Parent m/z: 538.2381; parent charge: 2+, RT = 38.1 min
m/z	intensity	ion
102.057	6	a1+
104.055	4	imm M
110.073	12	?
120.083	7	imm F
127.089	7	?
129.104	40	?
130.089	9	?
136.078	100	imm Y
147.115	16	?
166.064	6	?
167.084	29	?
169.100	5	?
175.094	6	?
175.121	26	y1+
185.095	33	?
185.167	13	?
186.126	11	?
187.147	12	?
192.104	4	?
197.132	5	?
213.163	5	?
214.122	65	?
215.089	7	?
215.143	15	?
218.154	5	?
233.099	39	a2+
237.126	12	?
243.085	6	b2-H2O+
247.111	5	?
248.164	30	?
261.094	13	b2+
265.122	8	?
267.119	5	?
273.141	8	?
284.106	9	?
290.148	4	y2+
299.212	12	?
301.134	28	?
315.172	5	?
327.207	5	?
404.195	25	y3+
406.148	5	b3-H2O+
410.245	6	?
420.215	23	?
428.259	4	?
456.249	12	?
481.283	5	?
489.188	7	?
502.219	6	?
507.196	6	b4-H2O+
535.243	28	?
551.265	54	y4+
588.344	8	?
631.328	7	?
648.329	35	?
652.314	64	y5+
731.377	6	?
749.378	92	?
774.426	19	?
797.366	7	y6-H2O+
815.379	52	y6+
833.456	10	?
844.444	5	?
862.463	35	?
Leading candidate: EMYTFNDR, 0.99
Modified residues: none
Chemical formula: C46H66N12O16S
Monoisotopic mass: 1074.4440 Da
Share of listed intensity explained: 36%
Bonds covered: 6 of 7
Source protein: Histidine--tRNA ligase (hisS, A0A1D2L7L8)
Location: 64-71
Protein's organism: Brochothrix thermosphacta
Probable co-eluting peptide: GGVITIDGDTK (2+), giving y1+ at 147.115; b3+ at 214.122; y2+ at 248.164; b4+ at 327.207; y4+ at 420.215; b5+ at 428.259; y5+ at 535.243; y6+ at 648.329; y7+ at 749.378; y8+ at 862.463

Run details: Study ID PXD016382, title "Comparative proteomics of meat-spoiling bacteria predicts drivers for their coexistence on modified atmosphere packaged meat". Recorded for this sample: material: bacterial cells; medium: meat simulation medium; time: exponential growth phase. Proteolysis was carried out with trypsin. Instrument and fragmentation method: Q Exactive HF-X, HCD.